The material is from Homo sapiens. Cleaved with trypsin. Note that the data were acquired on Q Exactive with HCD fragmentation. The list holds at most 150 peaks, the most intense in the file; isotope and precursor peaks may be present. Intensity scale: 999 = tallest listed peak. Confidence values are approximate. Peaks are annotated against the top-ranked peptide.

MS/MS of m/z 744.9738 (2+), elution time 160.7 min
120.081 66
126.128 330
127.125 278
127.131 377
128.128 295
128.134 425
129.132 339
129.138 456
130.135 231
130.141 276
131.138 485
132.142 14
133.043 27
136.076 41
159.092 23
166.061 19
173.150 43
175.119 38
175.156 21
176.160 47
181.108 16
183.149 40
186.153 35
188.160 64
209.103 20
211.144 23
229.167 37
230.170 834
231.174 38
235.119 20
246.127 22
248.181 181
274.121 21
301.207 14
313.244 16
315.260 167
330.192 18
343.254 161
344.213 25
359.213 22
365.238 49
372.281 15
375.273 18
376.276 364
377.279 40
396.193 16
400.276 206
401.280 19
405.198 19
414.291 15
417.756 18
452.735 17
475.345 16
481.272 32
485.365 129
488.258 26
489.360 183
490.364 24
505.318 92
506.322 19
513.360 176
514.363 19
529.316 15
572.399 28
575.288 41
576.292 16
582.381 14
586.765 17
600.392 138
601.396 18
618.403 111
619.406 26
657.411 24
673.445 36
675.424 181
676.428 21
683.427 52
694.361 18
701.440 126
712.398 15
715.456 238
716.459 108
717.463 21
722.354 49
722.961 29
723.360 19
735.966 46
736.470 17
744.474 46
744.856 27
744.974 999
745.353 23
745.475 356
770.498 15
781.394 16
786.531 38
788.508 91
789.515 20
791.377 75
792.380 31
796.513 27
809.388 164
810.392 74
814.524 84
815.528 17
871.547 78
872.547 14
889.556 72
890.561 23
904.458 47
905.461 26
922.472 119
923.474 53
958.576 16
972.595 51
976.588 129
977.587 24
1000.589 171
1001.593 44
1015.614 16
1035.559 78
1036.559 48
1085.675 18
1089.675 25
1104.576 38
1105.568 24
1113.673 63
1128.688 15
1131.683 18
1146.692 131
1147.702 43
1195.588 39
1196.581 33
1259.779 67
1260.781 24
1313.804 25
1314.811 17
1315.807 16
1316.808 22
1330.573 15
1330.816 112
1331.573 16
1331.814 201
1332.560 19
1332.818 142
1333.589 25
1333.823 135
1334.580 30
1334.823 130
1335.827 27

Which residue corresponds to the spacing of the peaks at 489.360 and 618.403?
Delta = 129.043; match: glutamate (E) (residue mass 129.043).

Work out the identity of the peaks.
376.276 = y1; 489.360 = y2; 618.403 = y3; 675.424 = y4; 788.508 = y5; 889.556 = y6; 976.588 = y7; 1089.675 = y8; 1146.692 = y9; 343.254 = b1; 400.276 = b2; 513.360 = b3; 600.392 = b4; 701.440 = b5; 814.524 = b6; 871.547 = b7; 1000.589 = b8; 1113.673 = b9; 657.411 = y4-H2O; 770.498 = y5-H2O; 958.576 = y7-H2O; 1128.688 = y9-H2O; 582.381 = b4-H2O; 683.427 = b5-H2O; 796.513 = b6-H2O; 315.260 = a1; 372.281 = a2; 485.365 = a3; 572.399 = a4; 673.445 = a5; 786.531 = a6; 972.595 = a8; 1085.675 = a9; 735.966 = parent-H2O++; 744.974 = parent++; 230.170 = cleaved tag; 126.128 = reporter; 127.125 = reporter; 127.131 = reporter; 128.128 = reporter; 128.134 = reporter; 129.132 = reporter; 129.138 = reporter; 130.135 = reporter; 130.141 = reporter; 131.138 = reporter; 132.142 = reporter isotope; 231.174 = cleaved tag isotope; 377.279 = y1 isotope; 401.280 = b2 isotope; 490.364 = y2 isotope; 514.363 = b3 isotope; 601.396 = b4 isotope; 619.406 = y3 isotope; 676.428 = y4 isotope; 736.470 = parent-H2O++ isotope; 745.475 = parent++ isotope; 789.515 = y5 isotope; 815.528 = b6 isotope; 872.547 = b7 isotope; 890.561 = y6 isotope; 977.587 = y7 isotope; 1001.593 = b8 isotope; 1147.702 = y9 isotope

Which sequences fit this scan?
(tmt)-LGLSTLGELK(tmt), probability 99%

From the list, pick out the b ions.
b1, b2, b3, b4, b5, b6, b7, b8 and b9.